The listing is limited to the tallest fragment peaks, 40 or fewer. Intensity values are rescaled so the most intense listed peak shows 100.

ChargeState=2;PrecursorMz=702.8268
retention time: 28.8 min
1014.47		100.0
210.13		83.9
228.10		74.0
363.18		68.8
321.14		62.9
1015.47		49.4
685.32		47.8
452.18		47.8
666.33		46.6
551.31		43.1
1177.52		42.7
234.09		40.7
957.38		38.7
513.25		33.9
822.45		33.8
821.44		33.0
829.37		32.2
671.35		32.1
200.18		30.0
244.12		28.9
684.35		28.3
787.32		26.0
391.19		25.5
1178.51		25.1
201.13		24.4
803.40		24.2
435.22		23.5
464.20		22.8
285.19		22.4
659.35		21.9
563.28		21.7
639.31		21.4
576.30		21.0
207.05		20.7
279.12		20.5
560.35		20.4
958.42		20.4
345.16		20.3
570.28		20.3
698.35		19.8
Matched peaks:
234.09,y(2) +SK
321.14,y(3) +S
452.18,y(4) +M
551.31,y(5) +V
666.33,y(6) +D
829.37,y(7) +Y
957.38,y(9) +GA
1014.47,y(10) +G
1177.52,y(11) +Y
228.10,b(2) +(+27.99)-KA
391.19,b(3) +Y
576.30,b(6) +GGA
435.22,y(4)-NH3
210.13,b(2)-H2O
200.18,a(2)
363.18,a(3)
958.42,y(9) isotope
1015.47,y(10) isotope
1178.51,y(11) isotope
ID: (+27.99)-KAYGGAYDVMSSK [medium]; or K(+27.99)AYGGAYDVMSSK [very low]
Source protein: Propionyl-CoA carboxylase beta chain, mitochondrial (PCCB, P05166) | Location: 433-445 | Taxon: Homo sapiens

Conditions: Source species: Homo sapiens. Sample conditions: strain: HEK293A; material: cells; genotype: co-transfected NTD-RRP1B and CTD-PP1g split TurboID; treatment: biotin labeling; time: 4 h biotin labeling; extract: streptavidin affinity purification, on-bead digestion. Proteins were digested with trypsin. Fragmentation by HCD; spectra measured on LTQ Orbitrap. Expect fragment mass errors of up to 0.5 m/z.